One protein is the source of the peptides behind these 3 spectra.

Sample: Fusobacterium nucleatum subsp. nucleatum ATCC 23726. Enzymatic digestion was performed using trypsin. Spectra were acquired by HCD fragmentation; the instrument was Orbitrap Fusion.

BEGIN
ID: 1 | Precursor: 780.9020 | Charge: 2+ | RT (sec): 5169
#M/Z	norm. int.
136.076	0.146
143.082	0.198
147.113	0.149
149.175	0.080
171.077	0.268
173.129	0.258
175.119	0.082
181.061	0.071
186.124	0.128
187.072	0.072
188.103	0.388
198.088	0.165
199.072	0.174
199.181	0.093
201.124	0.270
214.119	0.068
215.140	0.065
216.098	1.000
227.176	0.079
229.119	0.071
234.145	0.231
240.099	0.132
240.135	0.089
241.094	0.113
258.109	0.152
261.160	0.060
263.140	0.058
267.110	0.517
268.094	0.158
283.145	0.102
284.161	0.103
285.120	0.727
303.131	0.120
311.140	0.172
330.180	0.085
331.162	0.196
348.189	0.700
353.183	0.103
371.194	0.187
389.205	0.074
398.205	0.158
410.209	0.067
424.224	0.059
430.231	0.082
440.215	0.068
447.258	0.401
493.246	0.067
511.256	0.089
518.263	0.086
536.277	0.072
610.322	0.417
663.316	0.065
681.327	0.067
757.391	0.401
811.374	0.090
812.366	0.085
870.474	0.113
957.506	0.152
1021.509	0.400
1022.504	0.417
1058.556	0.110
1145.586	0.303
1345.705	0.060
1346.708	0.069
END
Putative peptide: NTSISTSIFYVNSK
Estimated confidence: 0.99
Peak assignments: 136.076 imm(Y), 147.113 y1, 173.129 int SI-CO, 186.124 int VN-CO, 188.103 a2, 198.088 b2-H2O, 199.072 b2-NH3, 201.124 int SI, 214.119 int VN, 216.098 b2, 234.145 y2, 261.160 int IF, 263.140 int YV, 283.145 int FY-CO, 285.120 b3-H2O, 303.131 b3, 311.140 int FY, 330.180 y3-H2O, 331.162 y3-NH3, 348.189 y3, 389.205 int TSIS, 398.205 b4-H2O, 410.209 int FYV, 424.224 int IFY, 430.231 y4-NH3, 447.258 y4, 511.256 int SIFY, 610.322 y5, 757.391 y6, 870.474 y7, 957.506 y8, 1058.556 y9, 1145.586 y10, 1345.705 y12, 1346.708 y12 isotope

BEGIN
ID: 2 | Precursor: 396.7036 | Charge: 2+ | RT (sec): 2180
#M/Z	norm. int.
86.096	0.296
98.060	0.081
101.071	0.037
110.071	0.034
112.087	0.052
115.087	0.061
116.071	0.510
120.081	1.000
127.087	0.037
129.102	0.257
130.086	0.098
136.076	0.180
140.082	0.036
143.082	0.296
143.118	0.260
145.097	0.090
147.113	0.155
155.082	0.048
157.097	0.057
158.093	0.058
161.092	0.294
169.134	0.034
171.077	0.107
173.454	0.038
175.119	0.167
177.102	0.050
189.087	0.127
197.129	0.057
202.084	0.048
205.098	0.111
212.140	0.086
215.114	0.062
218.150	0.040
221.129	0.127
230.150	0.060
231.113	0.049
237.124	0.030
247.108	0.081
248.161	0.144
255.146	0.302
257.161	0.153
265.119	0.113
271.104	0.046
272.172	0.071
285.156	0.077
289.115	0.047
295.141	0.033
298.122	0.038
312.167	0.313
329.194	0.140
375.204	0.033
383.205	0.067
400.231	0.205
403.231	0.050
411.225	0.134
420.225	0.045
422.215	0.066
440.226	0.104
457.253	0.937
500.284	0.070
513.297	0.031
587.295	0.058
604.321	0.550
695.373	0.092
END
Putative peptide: STFGAGPR
Estimated confidence: 0.99
Peak assignments: 112.087 imm(R-NH3), 120.081 imm(F), 127.087 int GP-CO, 155.082 int GP, 158.093 y1-NH3, 161.092 a2, 171.077 b2-H2O, 175.119 y1, 177.102 int FG-CO, 189.087 b2, 205.098 int FG, 255.146 y2-NH3, 272.172 y2, 312.167 y3-NH3, 329.194 y3, 383.205 y4-NH3, 400.231 y4, 440.226 y5-NH3, 457.253 y5, 587.295 y6-NH3, 604.321 y6

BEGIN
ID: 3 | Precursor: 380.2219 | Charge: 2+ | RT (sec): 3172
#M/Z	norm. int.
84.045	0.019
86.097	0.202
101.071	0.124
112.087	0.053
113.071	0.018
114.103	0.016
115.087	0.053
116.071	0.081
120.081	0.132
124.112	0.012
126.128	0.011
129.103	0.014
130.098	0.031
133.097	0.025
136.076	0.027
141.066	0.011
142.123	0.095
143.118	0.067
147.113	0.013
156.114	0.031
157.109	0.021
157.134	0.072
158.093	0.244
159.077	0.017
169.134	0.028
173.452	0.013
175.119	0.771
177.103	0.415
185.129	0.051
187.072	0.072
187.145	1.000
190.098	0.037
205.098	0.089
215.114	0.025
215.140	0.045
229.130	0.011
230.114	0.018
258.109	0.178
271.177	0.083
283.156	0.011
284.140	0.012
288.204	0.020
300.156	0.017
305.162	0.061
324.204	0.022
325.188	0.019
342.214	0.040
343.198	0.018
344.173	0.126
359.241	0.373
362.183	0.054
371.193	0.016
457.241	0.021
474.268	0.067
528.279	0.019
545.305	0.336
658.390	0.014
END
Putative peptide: TIADALR
Estimated confidence: 0.99
Peak assignments: 86.097 imm(L/I), 112.087 imm(R-NH3), 157.109 y1-H2O, 157.134 int IA-CO, 158.093 y1-NH3, 159.077 int AD-CO, 175.119 y1, 185.129 int IA, 187.072 int AD, 187.145 a2, 215.140 b2, 258.109 int ADA, 271.177 y2-NH3, 288.204 y2, 300.156 int IAD, 342.214 y3-NH3, 359.241 y3, 371.193 int IADA, 457.241 y4-NH3, 474.268 y4, 528.279 y5-NH3, 545.305 y5, 658.390 y6

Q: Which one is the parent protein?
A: TonB-dependent receptor plug domain protein (HMPREF0397_0113, D5RA78).

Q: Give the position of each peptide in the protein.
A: TIADALR (64-70), NTSISTSIFYVNSK (471-484), STFGAGPR (631-638).

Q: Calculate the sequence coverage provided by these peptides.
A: 29 of 657 amino acid residues (4%).